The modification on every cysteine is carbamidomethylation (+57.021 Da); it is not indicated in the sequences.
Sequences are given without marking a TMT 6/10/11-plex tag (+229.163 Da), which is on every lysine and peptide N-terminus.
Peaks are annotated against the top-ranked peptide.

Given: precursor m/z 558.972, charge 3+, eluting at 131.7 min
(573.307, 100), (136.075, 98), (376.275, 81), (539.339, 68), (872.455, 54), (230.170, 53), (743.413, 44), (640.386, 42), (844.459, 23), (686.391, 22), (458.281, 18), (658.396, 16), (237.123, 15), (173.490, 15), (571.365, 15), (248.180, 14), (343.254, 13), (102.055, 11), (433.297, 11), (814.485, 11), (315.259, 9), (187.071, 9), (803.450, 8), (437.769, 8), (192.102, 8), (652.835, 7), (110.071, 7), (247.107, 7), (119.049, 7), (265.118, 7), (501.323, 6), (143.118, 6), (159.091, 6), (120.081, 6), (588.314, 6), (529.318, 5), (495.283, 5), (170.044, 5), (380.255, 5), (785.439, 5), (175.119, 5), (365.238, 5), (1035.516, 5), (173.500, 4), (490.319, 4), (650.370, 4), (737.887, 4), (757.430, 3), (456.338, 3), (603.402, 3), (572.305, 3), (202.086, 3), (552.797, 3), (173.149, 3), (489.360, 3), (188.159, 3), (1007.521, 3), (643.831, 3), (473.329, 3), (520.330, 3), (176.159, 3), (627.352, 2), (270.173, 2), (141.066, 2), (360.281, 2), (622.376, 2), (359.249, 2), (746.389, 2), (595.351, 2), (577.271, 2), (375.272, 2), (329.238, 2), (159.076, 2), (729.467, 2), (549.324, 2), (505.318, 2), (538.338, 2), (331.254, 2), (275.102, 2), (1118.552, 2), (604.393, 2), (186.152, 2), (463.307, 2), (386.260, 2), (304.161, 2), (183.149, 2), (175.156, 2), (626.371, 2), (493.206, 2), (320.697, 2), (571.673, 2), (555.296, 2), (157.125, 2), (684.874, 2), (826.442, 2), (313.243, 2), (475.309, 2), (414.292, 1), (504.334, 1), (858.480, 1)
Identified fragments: b3 at 573.307 | Y immonium at 136.075 | y1 at 376.275 | y2 at 539.339 | b6 at 872.455 | intact tag at 230.170 | b5 at 743.413 | y3 at 640.386 | a6 at 844.459 | b4 at 686.391 | b2 at 458.281 | a4 at 658.396 | internal-YT-CO at 237.123 | b1 at 343.254 | E immonium at 102.055 | a1 at 315.259 | internal-GE at 187.071 | y4 at 803.450 | internal-YT-H2O at 247.107 | internal-YT at 265.118 | y4-H2O at 785.439 | b7 at 1035.516 | a7 at 1007.521 | y2++ at 270.173 | y3-H2O at 622.376 | y1-NH3 at 359.249 | internal-GE-CO at 159.076 | b8-H2O at 1118.552 | y3++ at 320.697 | b3-H2O at 555.296
Rank 1: LDDIGEYTYK (very strong, 99%)
Cleavages seen: 9 of 9
Observed mass: 1673.894 Da
Order taken from the database: none

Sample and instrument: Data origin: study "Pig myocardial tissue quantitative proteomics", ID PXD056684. Organism: Sus scrofa domesticus. Sample conditions: strain: Large White; material: myocardial tissue. Enzyme: trypsin. Data were collected with HCD fragmentation on Orbitrap Fusion.